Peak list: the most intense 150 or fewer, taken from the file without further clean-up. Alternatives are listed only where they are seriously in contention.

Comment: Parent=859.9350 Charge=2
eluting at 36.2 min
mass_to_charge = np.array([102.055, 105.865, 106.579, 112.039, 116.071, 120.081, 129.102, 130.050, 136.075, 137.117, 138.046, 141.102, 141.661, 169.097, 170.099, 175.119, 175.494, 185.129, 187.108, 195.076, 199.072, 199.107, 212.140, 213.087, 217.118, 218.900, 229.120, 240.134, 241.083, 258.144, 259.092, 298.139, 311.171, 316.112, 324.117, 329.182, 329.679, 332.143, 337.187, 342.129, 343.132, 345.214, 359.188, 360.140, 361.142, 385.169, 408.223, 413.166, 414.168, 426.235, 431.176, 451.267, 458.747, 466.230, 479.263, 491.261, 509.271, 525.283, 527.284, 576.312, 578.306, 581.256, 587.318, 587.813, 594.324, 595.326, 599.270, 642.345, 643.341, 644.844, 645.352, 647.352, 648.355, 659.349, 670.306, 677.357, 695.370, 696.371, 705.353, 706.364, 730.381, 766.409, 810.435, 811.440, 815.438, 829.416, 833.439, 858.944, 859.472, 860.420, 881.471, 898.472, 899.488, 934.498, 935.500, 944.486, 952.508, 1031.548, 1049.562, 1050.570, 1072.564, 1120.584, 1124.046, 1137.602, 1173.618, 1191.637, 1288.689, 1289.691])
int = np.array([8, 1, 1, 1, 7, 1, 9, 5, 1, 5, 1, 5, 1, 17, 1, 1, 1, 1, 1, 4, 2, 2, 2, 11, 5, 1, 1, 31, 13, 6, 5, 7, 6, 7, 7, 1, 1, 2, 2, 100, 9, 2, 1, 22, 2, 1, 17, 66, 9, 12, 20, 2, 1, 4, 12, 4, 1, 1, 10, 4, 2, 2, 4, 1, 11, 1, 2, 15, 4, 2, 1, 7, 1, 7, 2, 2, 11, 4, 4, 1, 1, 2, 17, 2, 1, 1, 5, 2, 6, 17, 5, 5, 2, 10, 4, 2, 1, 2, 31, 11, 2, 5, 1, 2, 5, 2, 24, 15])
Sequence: (ac)-SETAPAAPAAPAPAEKTP
Confidence in the match: 99%
Formula: C75H119N19O27; Precursor mass error: +1.8 ppm; Bond coverage: 14 of 17; Protein: Histone H1.4 (H1-4, P10412); Organism: Homo sapiens; Precursor neutral mass: 1717.855 Da
Ions assigned: a1 = 102.055; y1 = 116.071; b1 = 130.050; int AP-CO = 141.102; int AP = 169.097; int AP isotope = 170.099; y2-H2O = 199.107; y2 = 217.118; int APA = 240.134; b2-H2O = 241.083; int EK = 258.144; b2 = 259.092; int PAE = 298.139; int APAA = 311.171; int AEK = 329.182; a3 = 332.143; int PAAP = 337.187; b3-H2O = 342.129; b3-H2O isotope = 343.132; y3 = 345.214; b3 = 360.140; b3 isotope = 361.142; int PAAPA = 408.223; b4-H2O = 413.166; b4-H2O isotope = 414.168; int PAEK = 426.235; b4 = 431.176; int PAPAE = 466.230; int PAAPAA = 479.263; y11 2+ = 525.283; y5-H2O = 527.284; b6-H2O = 581.256; y13-H2O 2+ = 587.318; int PAPAEK = 594.324; int PAPAEK isotope = 595.326; b6 = 599.270; y6 = 642.345; y14 2+ = 644.844; y14 2+ isotope = 645.352; b7 = 670.306; y7-H2O = 695.370; y7-H2O isotope = 696.371; y8 = 810.435; y8 isotope = 811.440; y9 = 881.471; y10-H2O = 934.498; y10-H2O isotope = 935.500; y10 = 952.508; y11-H2O = 1031.548; y11 = 1049.562; y11 isotope = 1050.570; y13-H2O = 1173.618; y13 = 1191.637; y14 = 1288.689; y14 isotope = 1289.691

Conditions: Source species: Homo sapiens. Sample details: strain: MCF-7; material: cell lysate; method: SILAC, Q Exactive; silac pair: MCF-7 vs MCF-7 control. Peptide fragmentation: HCD.